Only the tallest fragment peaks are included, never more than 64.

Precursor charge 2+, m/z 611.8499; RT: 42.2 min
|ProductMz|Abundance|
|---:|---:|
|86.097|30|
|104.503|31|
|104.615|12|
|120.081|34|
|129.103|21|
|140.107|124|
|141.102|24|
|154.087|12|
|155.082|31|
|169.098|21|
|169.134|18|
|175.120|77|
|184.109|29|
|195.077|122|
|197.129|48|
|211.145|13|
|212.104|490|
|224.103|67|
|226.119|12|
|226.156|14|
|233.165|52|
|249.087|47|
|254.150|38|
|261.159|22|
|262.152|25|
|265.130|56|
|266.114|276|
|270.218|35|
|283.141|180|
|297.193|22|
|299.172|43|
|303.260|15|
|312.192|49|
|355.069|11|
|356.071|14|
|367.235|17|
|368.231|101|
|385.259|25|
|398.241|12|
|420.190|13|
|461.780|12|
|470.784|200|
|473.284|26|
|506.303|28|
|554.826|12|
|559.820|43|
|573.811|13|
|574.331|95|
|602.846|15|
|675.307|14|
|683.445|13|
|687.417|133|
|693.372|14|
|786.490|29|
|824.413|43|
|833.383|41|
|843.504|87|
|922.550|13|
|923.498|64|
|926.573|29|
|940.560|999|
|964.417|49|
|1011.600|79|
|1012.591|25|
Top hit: NPAPGVLTNK(+56.03)R, probability 90%
Calculated monoisotopic mass: 1221.6830 Da | Intensity explained: 73% | Backbone bonds with an ion: 9 of 10 | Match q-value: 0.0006 | Protein's organism: Homo sapiens | Measured neutral mass: 1221.685 Da | Residues the ladder does not order: N9-K10
Assignments: y1 +R 175.120 | y3 +NK(+56.03) 473.284 | y4 +T 574.331 | y5 +L 687.417 | y6 +V 786.490 | y7 +G 843.504 | y8 +P 940.560 | y8++ 470.784 | y9 +A 1011.600 | y9++ 506.303 | y10++ +P 554.826 | b2 +NP 212.104 | b3 +A 283.141 | y8-H2O 922.550 | y8-H2O++ 461.780 | b2-NH3 195.077 | b3-H2O 265.130 | b3-NH3 266.114 | b5-NH3 420.190 | a2 184.109 | prec-H2O++ 602.846 | int PA-CO 141.102 | int PG 155.082 | int PA 169.098 | int APG 226.119 | int PGV 254.150 | int NK(+56.03) 299.172 | int PGVL 367.235 | immonium L/I 86.097

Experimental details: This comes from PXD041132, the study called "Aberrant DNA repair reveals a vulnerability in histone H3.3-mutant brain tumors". Sample species: Homo sapiens. Conditions of this sample: strain: U2OS; material: cells (histone gel bands from total extract). The proteins had been digested by trypsin. Instrument = Q Exactive HF; fragmentation = HCD.